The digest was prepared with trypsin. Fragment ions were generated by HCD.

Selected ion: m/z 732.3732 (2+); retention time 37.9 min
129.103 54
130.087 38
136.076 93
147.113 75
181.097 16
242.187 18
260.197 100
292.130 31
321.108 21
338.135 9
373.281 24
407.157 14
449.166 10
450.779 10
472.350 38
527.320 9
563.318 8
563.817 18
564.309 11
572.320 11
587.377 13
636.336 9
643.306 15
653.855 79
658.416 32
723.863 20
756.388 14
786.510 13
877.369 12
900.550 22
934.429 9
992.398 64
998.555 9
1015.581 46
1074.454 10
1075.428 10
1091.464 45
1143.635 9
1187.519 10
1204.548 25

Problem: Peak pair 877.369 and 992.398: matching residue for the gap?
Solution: Observed 115.029, residue mass 115.027, matched to aspartate (D).

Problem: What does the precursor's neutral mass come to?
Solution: That works out to 1462.732 Da: (m/z − 1.00728) × 2.

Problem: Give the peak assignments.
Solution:
mz,ion
129.103,y1-H2O
130.087,y1-NH3
136.076,imm Y
147.113,y1
242.187,y2-H2O
260.197,y2
292.130,internal-YQ
321.108,b2
373.281,y3
407.157,internal-YQD
449.166,b3
450.779,y8 2+
472.350,y4
563.318,y10-H2O 2+
572.320,y10 2+
587.377,y5
653.855,y11 2+
658.416,y6
723.863,p-NH3 2+
786.510,y7
877.369,b7
900.550,y8
992.398,b8
998.555,y9-NH3
1015.581,y9
1091.464,b9
1143.635,y10
1187.519,b10-NH3
1204.548,b10

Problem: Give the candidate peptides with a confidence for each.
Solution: [+42.0106]-DYQDNKADVILK (0.99)

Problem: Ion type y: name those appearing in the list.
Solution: y1, y2, y3, y4, y5, y6, y7, y8, y9, y10 and y11.